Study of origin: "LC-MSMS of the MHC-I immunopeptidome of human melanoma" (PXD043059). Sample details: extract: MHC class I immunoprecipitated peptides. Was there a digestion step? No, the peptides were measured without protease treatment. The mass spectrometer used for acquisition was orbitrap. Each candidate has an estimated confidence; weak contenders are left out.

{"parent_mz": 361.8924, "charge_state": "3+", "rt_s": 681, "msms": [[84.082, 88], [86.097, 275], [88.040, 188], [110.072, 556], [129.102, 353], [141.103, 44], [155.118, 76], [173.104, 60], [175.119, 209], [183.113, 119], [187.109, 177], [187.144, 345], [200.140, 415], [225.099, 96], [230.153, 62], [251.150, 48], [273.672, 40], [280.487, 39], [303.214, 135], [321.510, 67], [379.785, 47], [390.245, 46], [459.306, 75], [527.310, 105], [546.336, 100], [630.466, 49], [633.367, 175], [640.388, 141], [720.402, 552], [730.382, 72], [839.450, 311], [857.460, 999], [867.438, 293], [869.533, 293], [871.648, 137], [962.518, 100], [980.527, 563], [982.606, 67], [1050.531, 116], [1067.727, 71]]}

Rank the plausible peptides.
1) TITKIHSKR: 0.99

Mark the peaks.
imm H 110.07, a2 187.14, y7 869.53, imm L/I 86.10, y1 175.12, y5 640.39, y2 303.21, y4 527.31, imm K-NH3 84.08, y8 982.61, y3 390.25

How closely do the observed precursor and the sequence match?
The deviation from the calculated m/z of 361.8926 is -0.6 ppm.

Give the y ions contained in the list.
y1, y2, y3, y4, y5, y7 and y8.

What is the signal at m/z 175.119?
m/z 175.119 is labelled y1, which refers to the last residue (R), charge 1+.